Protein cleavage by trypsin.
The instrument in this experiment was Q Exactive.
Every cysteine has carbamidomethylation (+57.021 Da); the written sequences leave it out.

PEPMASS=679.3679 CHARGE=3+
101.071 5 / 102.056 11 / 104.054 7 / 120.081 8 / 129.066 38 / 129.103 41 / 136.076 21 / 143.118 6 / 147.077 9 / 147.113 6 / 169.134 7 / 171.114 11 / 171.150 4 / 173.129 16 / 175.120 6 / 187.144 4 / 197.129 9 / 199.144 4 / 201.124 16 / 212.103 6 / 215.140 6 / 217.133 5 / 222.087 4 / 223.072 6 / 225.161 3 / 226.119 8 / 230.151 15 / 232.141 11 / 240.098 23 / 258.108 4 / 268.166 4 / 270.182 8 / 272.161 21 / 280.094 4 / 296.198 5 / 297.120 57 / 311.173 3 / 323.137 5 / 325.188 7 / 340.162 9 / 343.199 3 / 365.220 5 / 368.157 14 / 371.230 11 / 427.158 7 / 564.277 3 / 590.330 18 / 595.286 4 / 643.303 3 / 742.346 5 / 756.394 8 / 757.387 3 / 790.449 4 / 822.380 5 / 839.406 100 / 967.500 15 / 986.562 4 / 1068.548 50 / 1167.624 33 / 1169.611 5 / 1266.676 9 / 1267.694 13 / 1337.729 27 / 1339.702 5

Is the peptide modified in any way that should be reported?
None.

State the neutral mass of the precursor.
From (m/z − 1.00728) × 3 we get 2035.082 Da.

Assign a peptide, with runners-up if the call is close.
EQGALTVAVVTKPFSFEGR
How sure: near certain

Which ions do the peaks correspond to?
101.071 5 Imm-Q / 102.056 11 a(1) / 104.054 7 none / 120.081 8 Imm-F / 129.066 38 internal GA / 129.103 41 none / 136.076 21 none / 143.118 6 internal VA-CO / 147.077 9 none / 147.113 6 none / 169.134 7 none / 171.114 11 internal VA / 171.150 4 internal VV-CO / 173.129 16 internal TV-CO / 175.120 6 y(1) / 187.144 4 internal LT-CO / 197.129 9 internal LT-H2O / 199.144 4 internal VV / 201.124 16 internal TV / 212.103 6 none / 215.140 6 internal LT / 217.133 5 none / 222.087 4 none / 223.072 6 none / 225.161 3 none / 226.119 8 none / 230.151 15 internal TK / 232.141 11 y(2) / 240.098 23 b(2)-H2O / 258.108 4 b(2) / 268.166 4 none / 270.182 8 internal VAV / 272.161 21 internal TVA / 280.094 4 none / 296.198 5 none / 297.120 57 b(3)-H2O / 311.173 3 none / 323.137 5 none / 325.188 7 none / 340.162 9 none / 343.199 3 internal GALT / 365.220 5 none / 368.157 14 b(4)-H2O / 371.230 11 internal TVAV / 427.158 7 none / 564.277 3 none / 590.330 18 none / 595.286 4 y(5) / 643.303 3 none / 742.346 5 y(6) / 756.394 8 none / 757.387 3 none / 790.449 4 none / 822.380 5 y(7)-NH3 / 839.406 100 y(7) / 967.500 15 y(8) / 986.562 4 none / 1068.548 50 y(9) / 1167.624 33 y(10) / 1169.611 5 none / 1266.676 9 y(11) / 1267.694 13 none / 1337.729 27 y(12) / 1339.702 5 none

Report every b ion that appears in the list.
b2.

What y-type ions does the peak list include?
y1, y2, y5, y6, y7, y8, y9, y10, y11 and y12.